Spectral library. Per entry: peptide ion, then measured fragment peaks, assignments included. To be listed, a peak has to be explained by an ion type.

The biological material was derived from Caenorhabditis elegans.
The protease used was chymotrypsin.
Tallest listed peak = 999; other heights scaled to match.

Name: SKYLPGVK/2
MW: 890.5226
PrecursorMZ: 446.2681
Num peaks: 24
129.102 795 y1-H2O
130.086 59 y1-NH3
136.076 73 imm. Y
147.113 90 y1
155.082 112 internal PG
198.124 44 b2-H2O
216.134 127 b2
246.182 65 y2
249.160 53 internal YL-CO
254.150 209 internal PGV
268.166 17 internal LPG
277.155 43 internal YL
303.203 80 y3
361.188 49 b3-H2O
367.234 21 internal LPGV
379.198 65 b3
382.245 47 y4-H2O
400.255 999 y4
431.229 21 internal YLPG
492.282 24 b4
513.340 121 y5
676.403 197 y6
787.473 24 y7-NH3
804.499 28 y7
How sure: high

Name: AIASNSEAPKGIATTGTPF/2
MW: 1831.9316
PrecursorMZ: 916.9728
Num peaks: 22
157.134 127 a2
166.086 31 y1
185.128 128 b2
202.082 32 internal SN
226.155 54 internal PK
256.166 32 b3
263.139 999 y2
273.120 31 internal ASN
364.187 28 y3
396.261 27 internal PKGI
403.199 31 y4-H2O
467.299 81 internal PKGIA
568.346 87 internal PKGIAT
673.318 30 b7
744.353 41 b8
1026.524 67 b11
1071.577 26 y11-H2O
1089.594 36 y11
1111.615 32 a12
1139.610 52 b12
1160.638 27 y12
1570.805 40 b17
How sure: high